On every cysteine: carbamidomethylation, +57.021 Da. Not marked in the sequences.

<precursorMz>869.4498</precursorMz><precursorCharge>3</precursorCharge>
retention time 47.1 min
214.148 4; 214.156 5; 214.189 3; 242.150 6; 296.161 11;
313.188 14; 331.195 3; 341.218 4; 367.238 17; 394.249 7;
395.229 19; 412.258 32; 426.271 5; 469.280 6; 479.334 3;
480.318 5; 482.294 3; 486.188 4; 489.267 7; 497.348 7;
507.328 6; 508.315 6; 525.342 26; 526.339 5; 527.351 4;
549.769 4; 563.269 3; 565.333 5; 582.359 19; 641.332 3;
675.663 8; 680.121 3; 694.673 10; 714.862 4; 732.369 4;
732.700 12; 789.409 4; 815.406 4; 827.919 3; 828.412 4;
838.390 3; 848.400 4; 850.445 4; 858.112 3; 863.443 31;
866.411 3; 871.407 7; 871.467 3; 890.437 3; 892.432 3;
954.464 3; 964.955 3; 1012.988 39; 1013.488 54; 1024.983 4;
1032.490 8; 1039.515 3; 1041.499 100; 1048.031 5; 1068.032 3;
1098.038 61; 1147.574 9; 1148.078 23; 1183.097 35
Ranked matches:
1. QIAVIGPSADDITVQAHTYHGTPSK | 90%
Formula: C114H180N32O38; Calculated mass: 2605.3136 Da; Bonds covered: 10 of 24; Neutral mass: 2605.328 Da; Order not fixed by the main ion series: Q1-I2, P7-D10, D11-Q15, A16-H17, T18-H20, G21-T22, P23-K25
Assignments: {"y3": 331.195, "y5": 489.267, "y8": 890.437, "y10 2+": 549.769, "y15 2+": 827.919, "y19 2+": 1012.988, "y20 2+": 1041.499, "y21 2+": 1098.038, "y22 2+": 1147.574, "y23 2+": 1183.097, "b2": 242.150, "b3": 313.188, "b4": 412.258, "b5": 525.342, "b6": 582.359, "y20-H2O 2+": 1032.490, "b3-NH3": 296.161, "b4-H2O": 394.249, "b4-NH3": 395.229, "b5-H2O": 507.328, "b5-NH3": 508.315, "b6-NH3": 565.333, "b17-NH3 2+": 850.445, "a2": 214.156, "a5": 497.348, "prec-H2O 3+": 863.443, "internal AVIG": 341.218, "y19 2+ isotope": 1013.488, "y22 2+ isotope": 1148.078}

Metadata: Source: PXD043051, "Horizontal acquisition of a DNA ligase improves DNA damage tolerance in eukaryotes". The specimen is from Adineta vaga. The sample: material: whole animal soluble protein extract. Protein cleavage by trypsin. Acquisition was done on timsTOF Pro.